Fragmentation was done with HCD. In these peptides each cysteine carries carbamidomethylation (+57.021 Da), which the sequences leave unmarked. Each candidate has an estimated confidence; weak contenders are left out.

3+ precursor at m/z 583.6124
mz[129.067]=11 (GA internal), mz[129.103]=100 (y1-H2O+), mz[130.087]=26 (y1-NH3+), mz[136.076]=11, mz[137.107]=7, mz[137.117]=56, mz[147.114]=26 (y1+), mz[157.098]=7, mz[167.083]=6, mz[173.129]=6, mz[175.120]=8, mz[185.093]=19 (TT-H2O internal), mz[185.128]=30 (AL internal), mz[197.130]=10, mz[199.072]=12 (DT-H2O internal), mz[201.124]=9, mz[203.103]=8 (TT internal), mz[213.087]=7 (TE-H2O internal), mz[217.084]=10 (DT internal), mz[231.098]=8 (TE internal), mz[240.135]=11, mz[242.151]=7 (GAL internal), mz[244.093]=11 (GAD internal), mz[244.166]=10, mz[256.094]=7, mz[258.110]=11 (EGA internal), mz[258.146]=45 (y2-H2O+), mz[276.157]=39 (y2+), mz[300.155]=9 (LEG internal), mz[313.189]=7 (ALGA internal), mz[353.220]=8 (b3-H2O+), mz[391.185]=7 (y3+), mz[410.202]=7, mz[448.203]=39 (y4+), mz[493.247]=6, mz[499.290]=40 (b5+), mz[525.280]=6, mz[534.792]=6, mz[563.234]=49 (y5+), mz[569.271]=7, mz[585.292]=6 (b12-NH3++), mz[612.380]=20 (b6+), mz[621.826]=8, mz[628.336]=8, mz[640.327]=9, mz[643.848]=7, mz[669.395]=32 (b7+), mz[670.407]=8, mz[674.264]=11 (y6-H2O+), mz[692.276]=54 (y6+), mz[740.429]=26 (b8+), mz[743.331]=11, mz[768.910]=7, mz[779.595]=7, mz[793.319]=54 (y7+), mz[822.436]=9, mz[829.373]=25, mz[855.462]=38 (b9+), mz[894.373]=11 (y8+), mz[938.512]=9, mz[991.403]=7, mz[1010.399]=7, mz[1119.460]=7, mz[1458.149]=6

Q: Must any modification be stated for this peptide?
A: Modifications to report: none.

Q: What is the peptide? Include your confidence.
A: KLEGALGADTTEDGDEK
Assignment confidence: 0.99

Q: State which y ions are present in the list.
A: y1, y2, y3, y4, y5, y6, y7 and y8.

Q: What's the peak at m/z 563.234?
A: m/z 563.234, ion y5+, the last 5 residues (DGDEK), charge 1+.

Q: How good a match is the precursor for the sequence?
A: Error +2.4 ppm vs. calculated m/z 583.6110.